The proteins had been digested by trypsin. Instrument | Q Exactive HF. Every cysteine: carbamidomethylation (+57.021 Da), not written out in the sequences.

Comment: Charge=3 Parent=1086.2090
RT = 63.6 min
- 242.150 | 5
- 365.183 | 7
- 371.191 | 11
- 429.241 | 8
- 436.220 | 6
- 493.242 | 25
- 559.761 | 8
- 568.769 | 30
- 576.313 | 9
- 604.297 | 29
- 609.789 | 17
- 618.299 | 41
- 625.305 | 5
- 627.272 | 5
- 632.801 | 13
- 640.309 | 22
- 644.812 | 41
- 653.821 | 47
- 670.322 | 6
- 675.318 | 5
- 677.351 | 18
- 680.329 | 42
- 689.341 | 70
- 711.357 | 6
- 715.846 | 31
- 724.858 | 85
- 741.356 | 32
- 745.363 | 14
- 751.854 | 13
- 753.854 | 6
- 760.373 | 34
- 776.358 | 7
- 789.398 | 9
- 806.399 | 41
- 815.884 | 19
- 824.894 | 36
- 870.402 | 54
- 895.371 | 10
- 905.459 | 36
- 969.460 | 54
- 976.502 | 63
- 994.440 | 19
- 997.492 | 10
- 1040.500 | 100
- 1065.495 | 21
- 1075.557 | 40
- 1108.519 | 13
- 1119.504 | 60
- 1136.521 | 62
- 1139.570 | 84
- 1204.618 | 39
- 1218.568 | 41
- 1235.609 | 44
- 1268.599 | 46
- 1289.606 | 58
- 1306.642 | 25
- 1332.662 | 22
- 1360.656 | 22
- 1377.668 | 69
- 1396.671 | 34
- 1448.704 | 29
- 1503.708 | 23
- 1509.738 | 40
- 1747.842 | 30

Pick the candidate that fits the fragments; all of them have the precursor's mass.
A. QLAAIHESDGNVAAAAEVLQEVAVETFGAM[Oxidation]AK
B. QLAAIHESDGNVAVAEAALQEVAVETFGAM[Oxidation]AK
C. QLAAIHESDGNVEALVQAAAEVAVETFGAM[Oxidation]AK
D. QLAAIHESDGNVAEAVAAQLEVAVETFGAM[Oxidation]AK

The peptide is QLAAIHESDGNVAAAAEVLQEVAVETFGAM[Oxidation]AK (A).

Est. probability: 0.99
Peak identities:
242.150 → b2+
365.183 → y3+
371.191 → internal LQE
429.241 → y5-CH4SO+
436.220 → y4+
493.242 → y5+
559.761 → b11-H2O++
568.769 → b11++
576.313 → y6-CH4SO+
609.789 → b12-NH3++
618.299 → b12++
640.309 → y6+
644.812 → b13-H2O++
653.821 → b13++
680.329 → b14-H2O++
689.341 → b14++
715.846 → b15-H2O++
724.858 → b15++
741.356 → y7+
751.854 → b16-NH3++
760.373 → b16++
806.399 → y8-CH4SO+
815.884 → b17-H2O++
824.894 → b17++
870.402 → y8+
969.460 → y9+
976.502 → y10-CH4SO+
1040.500 → y10+
1119.504 → b11-NH3+
1136.521 → b11+
1139.570 → y11+
1204.618 → y12-CH4SO+
1218.568 → b12-NH3+
1235.609 → b12+
1268.599 → y12+
1289.606 → b13-NH3+
1306.642 → b13+
1360.656 → b14-NH3+
1377.668 → b14+
1396.671 → y13+
1448.704 → b15+
1509.738 → y14+
1747.842 → b18+